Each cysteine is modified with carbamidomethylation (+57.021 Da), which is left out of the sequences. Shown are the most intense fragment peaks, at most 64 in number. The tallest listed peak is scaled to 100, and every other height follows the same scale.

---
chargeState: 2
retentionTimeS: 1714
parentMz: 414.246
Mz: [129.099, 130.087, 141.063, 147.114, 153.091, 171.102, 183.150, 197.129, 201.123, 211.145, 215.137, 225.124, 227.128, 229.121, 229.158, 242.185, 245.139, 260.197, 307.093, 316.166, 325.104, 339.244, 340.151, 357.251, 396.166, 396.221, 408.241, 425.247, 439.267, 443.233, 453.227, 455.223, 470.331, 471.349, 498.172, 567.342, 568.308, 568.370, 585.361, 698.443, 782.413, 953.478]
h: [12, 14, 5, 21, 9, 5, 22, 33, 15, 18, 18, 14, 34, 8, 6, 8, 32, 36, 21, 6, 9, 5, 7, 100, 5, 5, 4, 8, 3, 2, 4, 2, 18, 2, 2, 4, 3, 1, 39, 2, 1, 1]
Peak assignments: 130.087: y1-17 | 147.114: y1 | 183.150: int. LP-28 | 211.145: int. LP | 215.137: a2 | 225.124: b2-18 | 242.185: y2-18 | 260.197: y2 | 340.151: b3-18 | 357.251: y3 | 453.227: b4-18 | 470.331: y4 | 567.342: y5-18 | 568.308: b5 | 585.361: y5 | 698.443: y6
Assignment: ELDLPLK
How sure: almost certain, 98%
Elemental formula: C38H66N8O12; Monoisotopic mass: 826.4800 Da; Intensity explained: 58%; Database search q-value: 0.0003

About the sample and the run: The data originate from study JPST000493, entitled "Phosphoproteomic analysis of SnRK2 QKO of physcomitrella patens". Phosphopeptide analysis by LC-MS/MS on a TripleTOF 5600; identification with Mascot and label-free quantification with Skyline. Experimental condition: organism: Physcomitrella patens. Digestion enzyme: trypsin. These spectra were measured on TripleTOF 5600.